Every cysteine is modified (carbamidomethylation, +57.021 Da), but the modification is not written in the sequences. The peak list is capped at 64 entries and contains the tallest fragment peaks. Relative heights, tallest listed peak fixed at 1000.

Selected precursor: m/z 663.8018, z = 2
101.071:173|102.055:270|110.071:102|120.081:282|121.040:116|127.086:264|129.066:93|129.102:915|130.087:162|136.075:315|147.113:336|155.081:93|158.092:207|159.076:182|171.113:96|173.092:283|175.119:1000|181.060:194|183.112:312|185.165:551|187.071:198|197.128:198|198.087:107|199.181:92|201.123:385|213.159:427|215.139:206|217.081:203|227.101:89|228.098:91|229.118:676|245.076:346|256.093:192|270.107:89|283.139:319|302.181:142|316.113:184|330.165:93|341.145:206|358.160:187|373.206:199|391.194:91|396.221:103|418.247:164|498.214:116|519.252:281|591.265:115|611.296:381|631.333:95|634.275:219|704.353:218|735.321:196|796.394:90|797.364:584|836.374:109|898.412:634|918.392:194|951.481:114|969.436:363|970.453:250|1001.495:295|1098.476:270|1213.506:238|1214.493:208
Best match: IDEATGELCYR 99%
Chemical formula: C55H87N15O21S; Monoisotopic mass: 1325.5922 Da; Bond coverage: 8 of 10; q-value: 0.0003; Neutral mass: 1325.589 Da; Stretches of unproven order: G6-E7, C9-Y10
Identified fragments: 175.119 (y1), 498.214 (y3), 611.296 (y4), 797.364 (y6), 898.412 (y7), 969.436 (y8), 1098.476 (y9), 1213.506 (y10), 229.118 (b2), 358.160 (b3), 158.092 (y1-17), 201.123 (a2), 330.165 (a3), 316.113 (int. DEA), 102.055 (E immonium), 136.075 (Y immonium)
Probably mixed in: TKPGQIIECETTDAESGR, charge 3, m/z 664.65; its peaks: 519.252 (y5), 634.275 (y6), 735.321 (y7), 836.374 (y8)

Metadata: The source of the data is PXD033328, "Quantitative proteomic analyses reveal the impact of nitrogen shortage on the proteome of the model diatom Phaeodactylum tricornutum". The sample was obtained from Phaeodactylum tricornutum. Conditions of this sample: strain: Pt1 CCMP2561; material: cells; time: 7 days. enzyme=trypsin. Data were collected with HCD fragmentation on Q Exactive HF.